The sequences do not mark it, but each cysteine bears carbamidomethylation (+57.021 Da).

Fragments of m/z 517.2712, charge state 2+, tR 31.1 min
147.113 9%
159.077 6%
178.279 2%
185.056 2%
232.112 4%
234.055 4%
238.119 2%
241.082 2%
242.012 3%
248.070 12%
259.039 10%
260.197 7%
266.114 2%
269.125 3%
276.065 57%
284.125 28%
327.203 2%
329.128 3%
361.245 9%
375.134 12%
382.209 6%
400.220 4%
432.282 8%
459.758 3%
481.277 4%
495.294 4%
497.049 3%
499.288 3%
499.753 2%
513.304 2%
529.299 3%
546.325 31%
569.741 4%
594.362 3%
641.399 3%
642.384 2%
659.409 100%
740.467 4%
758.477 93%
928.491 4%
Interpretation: DCVLNATLK, 0.99
Modifications: only the fixed ones
Elemental formula: C43H76N12O15S
Theoretical neutral mass: 1032.5274 Da
Matched intensity: 77%
Cleavages seen: 8 of 8
Fragment annotation:
147.113 9% "y1+"
159.077 6% "unassigned"
178.279 2% "unassigned"
185.056 2% "unassigned"
232.112 4% "unassigned"
234.055 4% "unassigned"
238.119 2% "unassigned"
241.082 2% "unassigned"
242.012 3% "unassigned"
248.070 12% "a2+"
259.039 10% "unassigned"
260.197 7% "y2+"
266.114 2% "unassigned"
269.125 3% "unassigned"
276.065 57% "b2+"
284.125 28% "unassigned"
327.203 2% "VLN internal"
329.128 3% "unassigned"
361.245 9% "y3+"
375.134 12% "b3+"
382.209 6% "unassigned"
400.220 4% "LNAT internal"
432.282 8% "y4+"
459.758 3% "y8++"
481.277 4% "unassigned"
495.294 4% "unassigned"
497.049 3% "unassigned"
499.288 3% "unassigned"
499.753 2% "unassigned"
513.304 2% "unassigned"
529.299 3% "y5-NH3+"
546.325 31% "y5+"
569.741 4% "unassigned"
594.362 3% "unassigned"
641.399 3% "y6-H2O+"
642.384 2% "y6-NH3+"
659.409 100% "y6+"
740.467 4% "y7-H2O+"
758.477 93% "y7+"
928.491 4% "unassigned"

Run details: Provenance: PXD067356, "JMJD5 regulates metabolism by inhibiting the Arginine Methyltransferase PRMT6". Species in the dataset: Homo sapiens and Mus musculus. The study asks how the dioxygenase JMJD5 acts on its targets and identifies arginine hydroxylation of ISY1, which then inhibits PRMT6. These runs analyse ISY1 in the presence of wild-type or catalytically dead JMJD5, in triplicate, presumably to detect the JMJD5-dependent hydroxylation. Sample details: genotype: JMJD5 wild type. Protein digestion was performed with trypsin. Data were collected with HCD fragmentation on Orbitrap Fusion Lumos.